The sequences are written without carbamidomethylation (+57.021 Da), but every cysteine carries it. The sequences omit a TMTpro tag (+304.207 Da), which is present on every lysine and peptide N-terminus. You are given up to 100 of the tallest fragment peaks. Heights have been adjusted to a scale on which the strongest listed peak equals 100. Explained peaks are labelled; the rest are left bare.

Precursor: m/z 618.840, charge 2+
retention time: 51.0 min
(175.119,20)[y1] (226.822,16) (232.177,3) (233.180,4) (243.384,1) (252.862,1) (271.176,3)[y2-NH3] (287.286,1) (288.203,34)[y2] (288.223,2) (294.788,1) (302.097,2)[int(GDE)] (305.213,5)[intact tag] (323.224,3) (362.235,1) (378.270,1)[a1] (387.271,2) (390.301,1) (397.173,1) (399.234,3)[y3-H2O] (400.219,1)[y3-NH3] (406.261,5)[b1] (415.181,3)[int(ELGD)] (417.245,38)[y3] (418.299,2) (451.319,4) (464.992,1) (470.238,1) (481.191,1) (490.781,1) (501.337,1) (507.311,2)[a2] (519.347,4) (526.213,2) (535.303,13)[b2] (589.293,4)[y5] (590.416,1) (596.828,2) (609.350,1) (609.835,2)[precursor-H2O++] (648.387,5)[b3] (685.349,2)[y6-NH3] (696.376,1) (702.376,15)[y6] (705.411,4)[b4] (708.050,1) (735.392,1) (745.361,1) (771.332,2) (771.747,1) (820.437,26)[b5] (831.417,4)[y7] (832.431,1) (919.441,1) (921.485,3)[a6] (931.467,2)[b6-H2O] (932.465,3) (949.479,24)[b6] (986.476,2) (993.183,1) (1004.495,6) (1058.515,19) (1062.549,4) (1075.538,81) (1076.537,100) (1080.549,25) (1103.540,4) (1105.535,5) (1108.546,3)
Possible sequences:
- TELGDELR, probability 99%
Formula: C46[13C]7H90N12[15N]2O19; Share of listed intensity explained: 41%; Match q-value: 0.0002; Neutral mass: 1235.665 Da; Order taken from the database: none

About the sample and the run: Protease used: trypsin. Acquired on Orbitrap Fusion Lumos.